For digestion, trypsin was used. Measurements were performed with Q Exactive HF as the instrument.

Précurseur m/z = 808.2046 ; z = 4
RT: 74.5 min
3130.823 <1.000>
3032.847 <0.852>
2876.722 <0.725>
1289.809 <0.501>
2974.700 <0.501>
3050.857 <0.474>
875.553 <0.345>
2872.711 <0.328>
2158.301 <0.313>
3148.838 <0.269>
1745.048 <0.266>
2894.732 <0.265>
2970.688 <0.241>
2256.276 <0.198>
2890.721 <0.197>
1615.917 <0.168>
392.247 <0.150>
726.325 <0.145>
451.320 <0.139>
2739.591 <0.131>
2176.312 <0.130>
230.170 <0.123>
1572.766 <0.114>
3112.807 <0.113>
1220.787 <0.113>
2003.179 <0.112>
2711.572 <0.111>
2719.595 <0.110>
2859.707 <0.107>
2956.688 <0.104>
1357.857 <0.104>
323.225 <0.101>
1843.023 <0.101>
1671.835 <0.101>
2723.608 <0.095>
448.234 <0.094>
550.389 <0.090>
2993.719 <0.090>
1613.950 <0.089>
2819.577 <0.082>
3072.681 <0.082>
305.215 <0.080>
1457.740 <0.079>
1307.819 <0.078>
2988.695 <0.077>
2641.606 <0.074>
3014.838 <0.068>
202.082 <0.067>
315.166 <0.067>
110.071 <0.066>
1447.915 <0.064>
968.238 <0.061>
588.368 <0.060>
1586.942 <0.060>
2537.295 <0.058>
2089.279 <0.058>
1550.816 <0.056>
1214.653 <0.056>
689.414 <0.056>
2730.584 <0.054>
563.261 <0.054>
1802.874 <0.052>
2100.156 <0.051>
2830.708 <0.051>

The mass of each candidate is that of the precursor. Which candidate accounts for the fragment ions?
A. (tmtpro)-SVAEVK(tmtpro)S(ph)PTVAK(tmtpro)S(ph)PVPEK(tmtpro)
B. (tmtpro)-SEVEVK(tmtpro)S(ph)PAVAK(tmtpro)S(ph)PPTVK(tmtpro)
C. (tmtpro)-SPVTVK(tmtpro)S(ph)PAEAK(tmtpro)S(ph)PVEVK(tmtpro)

(tmtpro)-SPVTVK(tmtpro)S(ph)PAEAK(tmtpro)S(ph)PVEVK(tmtpro), listed as C.

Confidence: 0.99
Ion assignments: 305.215 whole tag, 392.247 b1, 451.320 y1, 550.389 y2, 588.368 b3, 689.414 b4, 875.553 y5, 1220.787 b6, 1289.809 b7-H3PO4, 1447.915 y8-H3PO4, 1586.942 b10-H3PO4, 1745.048 y11-H3PO4, 1843.023 y11